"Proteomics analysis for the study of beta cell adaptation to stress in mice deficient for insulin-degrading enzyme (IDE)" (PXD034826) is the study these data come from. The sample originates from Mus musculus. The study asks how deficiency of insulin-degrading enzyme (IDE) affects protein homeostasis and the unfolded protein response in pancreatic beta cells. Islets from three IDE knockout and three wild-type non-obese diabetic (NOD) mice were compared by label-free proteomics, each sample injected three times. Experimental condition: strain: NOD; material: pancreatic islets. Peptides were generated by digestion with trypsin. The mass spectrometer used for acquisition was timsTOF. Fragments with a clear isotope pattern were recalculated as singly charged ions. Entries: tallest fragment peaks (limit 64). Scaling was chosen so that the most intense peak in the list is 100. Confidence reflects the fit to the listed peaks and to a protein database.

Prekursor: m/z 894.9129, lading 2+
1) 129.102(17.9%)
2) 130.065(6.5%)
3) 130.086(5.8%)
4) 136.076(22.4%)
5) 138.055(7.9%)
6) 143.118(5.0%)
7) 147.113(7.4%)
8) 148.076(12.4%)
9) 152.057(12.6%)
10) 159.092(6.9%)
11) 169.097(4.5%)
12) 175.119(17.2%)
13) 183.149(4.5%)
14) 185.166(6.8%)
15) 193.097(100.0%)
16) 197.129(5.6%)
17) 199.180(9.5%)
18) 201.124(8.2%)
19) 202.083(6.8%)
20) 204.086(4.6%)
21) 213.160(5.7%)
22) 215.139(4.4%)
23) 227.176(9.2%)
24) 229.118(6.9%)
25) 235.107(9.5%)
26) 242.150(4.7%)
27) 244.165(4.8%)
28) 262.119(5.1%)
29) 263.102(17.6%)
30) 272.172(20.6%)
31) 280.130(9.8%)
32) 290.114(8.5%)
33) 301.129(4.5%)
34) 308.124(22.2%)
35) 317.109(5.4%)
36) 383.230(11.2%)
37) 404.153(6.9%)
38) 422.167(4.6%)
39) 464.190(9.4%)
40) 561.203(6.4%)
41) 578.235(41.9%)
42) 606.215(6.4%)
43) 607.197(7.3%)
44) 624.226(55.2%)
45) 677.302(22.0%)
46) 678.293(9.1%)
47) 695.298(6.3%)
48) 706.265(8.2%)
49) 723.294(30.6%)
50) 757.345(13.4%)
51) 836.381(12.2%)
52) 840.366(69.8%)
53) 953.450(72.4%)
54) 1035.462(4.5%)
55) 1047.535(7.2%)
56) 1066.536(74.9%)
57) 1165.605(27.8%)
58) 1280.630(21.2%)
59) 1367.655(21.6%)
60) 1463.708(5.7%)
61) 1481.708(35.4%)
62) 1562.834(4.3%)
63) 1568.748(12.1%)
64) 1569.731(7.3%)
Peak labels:
mz,ion
175.119,y1+
578.235,y5+
677.302,y6+
840.366,y7+
953.450,y8+
1066.536,y9+
1165.605,y10+
1280.630,y11+
1367.655,y12+
1481.708,y13+
1568.748,y14+
308.124,b2+
422.167,b3+
624.226,b5+
723.294,b6+
836.381,b7+
561.203,y5-NH3+
290.114,b2-H2O+
404.153,b3-H2O+
606.215,b5-H2O+
607.197,b5-NH3+
706.265,b6-NH3+
193.097,a1+
280.130,a2+
695.298,a6+
185.166,internal VI-CO
199.180,internal II-CO
202.083,internal SN
213.160,internal VI
227.176,internal II
317.109,internal NSD
136.076,Y immonium
Candidates, best first:
  (cam)-YSNSDVIIYVGC(cam)GER, 0.80